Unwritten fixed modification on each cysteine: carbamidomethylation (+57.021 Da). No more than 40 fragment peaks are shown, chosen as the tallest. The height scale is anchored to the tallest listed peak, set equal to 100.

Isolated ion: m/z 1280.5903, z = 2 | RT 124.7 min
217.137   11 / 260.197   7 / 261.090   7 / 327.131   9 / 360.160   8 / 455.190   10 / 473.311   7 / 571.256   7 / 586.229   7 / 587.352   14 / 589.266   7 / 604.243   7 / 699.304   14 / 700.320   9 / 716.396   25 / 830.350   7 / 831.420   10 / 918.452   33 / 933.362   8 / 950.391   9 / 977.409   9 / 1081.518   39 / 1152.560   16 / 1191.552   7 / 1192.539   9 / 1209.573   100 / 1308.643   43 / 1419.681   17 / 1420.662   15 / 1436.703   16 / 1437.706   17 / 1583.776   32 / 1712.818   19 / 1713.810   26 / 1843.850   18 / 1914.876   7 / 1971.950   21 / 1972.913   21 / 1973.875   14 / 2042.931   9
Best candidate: MLDGTAGAMEFQVGAYSDENNVIK (confidence 99%)
Modifications: none
Precursor mass error: +1.5 ppm
Bonds covered: 18 of 23
Order not shown by the fragments: M1-D3, G4-T5, N21-V22, I23-K24
Ion assignments:
217.137   11 "a2" / 260.197   7 "y2" / 261.090   7 "int(ME)" / 327.131   9 "?" / 360.160   8 "b3" / 455.190   10 "?" / 473.311   7 "y4" / 571.256   7 "b6-H2O" / 586.229   7 "?" / 587.352   14 "y5" / 589.266   7 "b6" / 604.243   7 "?" / 699.304   14 "?" / 700.320   9 "?" / 716.396   25 "y6" / 830.350   7 "b9-H2O" / 831.420   10 "y7" / 918.452   33 "y8" / 933.362   8 "?" / 950.391   9 "?" / 977.409   9 "b10" / 1081.518   39 "y9" / 1152.560   16 "y10" / 1191.552   7 "y11-H2O" / 1192.539   9 "y11-NH3" / 1209.573   100 "y11" / 1308.643   43 "y12" / 1419.681   17 "y13-NH3" / 1420.662   15 "?" / 1436.703   16 "y13" / 1437.706   17 "y13 isotope" / 1583.776   32 "y14" / 1712.818   19 "y15" / 1713.810   26 "y15 isotope" / 1843.850   18 "y16" / 1914.876   7 "y17" / 1971.950   21 "?" / 1972.913   21 "?" / 1973.875   14 "?" / 2042.931   9 "y19"

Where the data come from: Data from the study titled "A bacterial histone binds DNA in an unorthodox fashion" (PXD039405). Sample details: organism: Bdellovibrio bacteriovorus; material: cells; extract: whole cell extract; method: Q Exactive, HCD, 120 min gradient. Protease: trypsin. Peptides were fragmented with HCD.